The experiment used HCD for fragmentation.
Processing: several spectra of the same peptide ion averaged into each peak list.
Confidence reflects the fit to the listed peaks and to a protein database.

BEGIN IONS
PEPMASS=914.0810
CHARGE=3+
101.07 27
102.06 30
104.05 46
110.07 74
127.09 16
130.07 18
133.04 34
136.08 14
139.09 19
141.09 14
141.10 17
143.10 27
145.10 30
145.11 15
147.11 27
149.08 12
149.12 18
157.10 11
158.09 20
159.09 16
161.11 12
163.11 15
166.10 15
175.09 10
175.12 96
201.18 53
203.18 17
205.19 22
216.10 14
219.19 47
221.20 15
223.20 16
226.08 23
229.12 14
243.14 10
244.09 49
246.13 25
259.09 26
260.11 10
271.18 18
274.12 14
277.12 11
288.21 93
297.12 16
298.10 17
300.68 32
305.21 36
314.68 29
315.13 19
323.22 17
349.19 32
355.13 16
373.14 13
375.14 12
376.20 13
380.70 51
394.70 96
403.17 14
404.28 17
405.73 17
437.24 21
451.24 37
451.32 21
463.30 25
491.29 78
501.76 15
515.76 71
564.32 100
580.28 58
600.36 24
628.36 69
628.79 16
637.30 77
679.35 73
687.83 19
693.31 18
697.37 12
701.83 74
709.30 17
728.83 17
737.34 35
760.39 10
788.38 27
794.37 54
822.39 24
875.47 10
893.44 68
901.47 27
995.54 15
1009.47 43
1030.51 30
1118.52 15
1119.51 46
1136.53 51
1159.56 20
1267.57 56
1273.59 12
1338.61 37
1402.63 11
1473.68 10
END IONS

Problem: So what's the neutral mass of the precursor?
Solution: Using (m/z − 1.00728) × 3, the mass is 2739.221 Da.

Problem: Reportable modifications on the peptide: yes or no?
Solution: Yes, report an iTRAQ 8-plex tag on the N-terminus and carbamidomethylation on C3.

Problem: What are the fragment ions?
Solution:
- 101.07: imm(Q)
- 102.06: imm(E)
- 104.05: imm(M)
- 110.07: imm(H)
- 133.04: imm(C(cam))
- 158.09: y1-NH3
- 159.09: imm(W)
- 175.12: y1
- 216.10: internal-EN-CO
- 226.08: internal-EN-H2O
- 243.14: internal-LE
- 244.09: internal-EN
- 246.13: internal-C(+57.02)L-CO
- 259.09: internal-EE
- 260.11: internal-MQ
- 271.18: y2-NH3
- 274.12: internal-C(+57.02)L
- 277.12: internal-FE
- 288.21: y2
- 297.12: internal-NEA-H2O
- 298.10: internal-HC(+57.02)
- 305.21: cleaved tag
- 314.68: b2++
- 315.13: internal-NEA
- 355.13: internal-EEN-H2O
- 373.14: internal-EEN
- 375.14: internal-MQD
- 394.70: b3++
- 403.17: internal-C(+57.02)LE
- 451.24: b4++
- 463.30: a1
- 491.29: b1
- 515.76: b5++
- 564.32: y4
- 580.28: b6++
- 600.36: a2
- 628.36: b2
- 628.79: b7-NH3++
- 637.30: b7++
- 679.35: y5
- 693.31: b8-NH3++
- 701.83: b8++
- 728.83: b9-NH3++
- 737.34: b9++
- 760.39: a3
- 788.38: b3
- 794.37: y6
- 893.44: y7
- 901.47: b4
- 1030.51: b5
- 1118.52: y9-H2O
- 1119.51: y9-NH3
- 1136.53: y9
- 1159.56: b6
- 1267.57: y10
- 1273.59: b7
- 1338.61: y11
- 1402.63: b8
- 1473.68: b9

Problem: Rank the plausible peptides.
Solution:
1. (+304.21)-WHC(+57.02)LEENEAMQDVDDFELR	almost certain, 99%

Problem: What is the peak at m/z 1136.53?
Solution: The annotation at m/z 1136.53 is y9, which stands for the last 9 residues (QDVDDFELR), charge 1+.

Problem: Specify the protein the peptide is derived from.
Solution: Dipeptidyl carboxypeptidase (dcp, P24171), residues 561 to 579.